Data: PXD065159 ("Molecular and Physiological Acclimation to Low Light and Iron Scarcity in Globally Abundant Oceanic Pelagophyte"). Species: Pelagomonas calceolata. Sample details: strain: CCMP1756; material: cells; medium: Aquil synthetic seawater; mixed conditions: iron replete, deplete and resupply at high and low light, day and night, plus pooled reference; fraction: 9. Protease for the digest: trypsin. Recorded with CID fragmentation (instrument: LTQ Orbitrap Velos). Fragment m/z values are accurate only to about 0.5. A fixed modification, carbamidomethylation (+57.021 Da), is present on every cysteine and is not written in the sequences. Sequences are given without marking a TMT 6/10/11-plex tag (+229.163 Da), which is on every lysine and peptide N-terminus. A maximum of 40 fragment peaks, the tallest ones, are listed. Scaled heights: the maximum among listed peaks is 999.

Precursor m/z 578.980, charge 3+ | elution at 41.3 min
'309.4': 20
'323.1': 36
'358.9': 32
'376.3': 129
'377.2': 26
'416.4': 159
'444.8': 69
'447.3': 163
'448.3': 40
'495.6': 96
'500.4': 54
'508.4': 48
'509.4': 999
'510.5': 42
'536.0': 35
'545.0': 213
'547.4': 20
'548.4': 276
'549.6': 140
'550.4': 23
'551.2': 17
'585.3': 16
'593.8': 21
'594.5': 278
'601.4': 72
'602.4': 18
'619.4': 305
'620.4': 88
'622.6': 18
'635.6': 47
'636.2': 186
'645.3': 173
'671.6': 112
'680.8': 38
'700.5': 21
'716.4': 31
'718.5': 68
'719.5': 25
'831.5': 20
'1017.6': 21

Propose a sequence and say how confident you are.
MFHADGEVATAK
How sure: 0.99

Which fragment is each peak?
b3++ 323.1
b4++ 358.9
y1+ 376.3
y1+ isotope 377.2
b5++ 416.4
b6++ 444.8
y2+ 447.3
y2+ isotope 448.3
b7-H2O++ 500.4
b2+ 508.4
b7++ 509.4
y3+ 548.4
b9++ 594.5
y4-H2O+ 601.4
y4+ 619.4
y4+ isotope 620.4
b3+ 645.3
b11-H2O++ 671.6
y5-H2O+ 700.5
b4+ 716.4
y5+ 718.5
y5+ isotope 719.5
b5+ 831.5
b7+ 1017.6

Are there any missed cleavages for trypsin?
There are none.

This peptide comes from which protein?
FMN hydroxy acid dehydrogenase domain-containing protein (PCAL00307_LOCUS3964, A0A7S3ZN43), residues 186 to 197.

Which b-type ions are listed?
b2, b3, b4, b5, b6, b7 and b9.

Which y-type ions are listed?
y1, y2, y3, y4 and y5.